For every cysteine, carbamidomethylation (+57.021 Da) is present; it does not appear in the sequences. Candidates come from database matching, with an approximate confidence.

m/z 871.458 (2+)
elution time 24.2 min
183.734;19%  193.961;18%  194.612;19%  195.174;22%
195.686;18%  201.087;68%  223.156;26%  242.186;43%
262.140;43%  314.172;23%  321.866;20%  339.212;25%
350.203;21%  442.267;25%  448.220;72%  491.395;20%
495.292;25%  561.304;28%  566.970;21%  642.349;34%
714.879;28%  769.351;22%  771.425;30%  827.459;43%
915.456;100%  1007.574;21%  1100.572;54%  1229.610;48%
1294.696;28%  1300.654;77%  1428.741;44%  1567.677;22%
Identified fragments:
* 262.140 = y2
* 448.220 = y3
* 561.304 = y4
* 915.456 = y7
* 1100.572 = y9
* 1229.610 = y10
* 1300.654 = y11
* 1428.741 = y12
* 714.879 = y12 2+
* 771.425 = y13 2+
* 201.087 = b2
* 314.172 = b3
* 442.267 = b4
* 642.349 = b6
* 827.459 = b8
* 1294.696 = b12
* 495.292 = b5-H2O
* 242.186 = internal LK
* 769.351 = internal PEQIWD
Likeliest peptide: AELKAEGKPEQIWDK
Confidence: 99%
Modified residues: none | Elemental formula: C78H124N20O25 | Monoisotopic mass: 1740.9046 Da | Matched intensity: 75% | Protein: Elongation factor Ts (tsf, A5FJI4) | Position in protein: 251-265 | Species: Flavobacterium johnsoniae | Stretches of unproven order: A1-E2, G7-K8, P9-Q11, D14-K15

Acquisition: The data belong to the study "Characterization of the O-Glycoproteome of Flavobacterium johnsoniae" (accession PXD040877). Sample source (organism): Flavobacterium johnsoniae UW101. Conditions of this sample: strain: UW101; extract: SDS-PAGE gel bands, trypsin digest. Digestion protease: trypsin. The measurements were made on Orbitrap Fusion Lumos.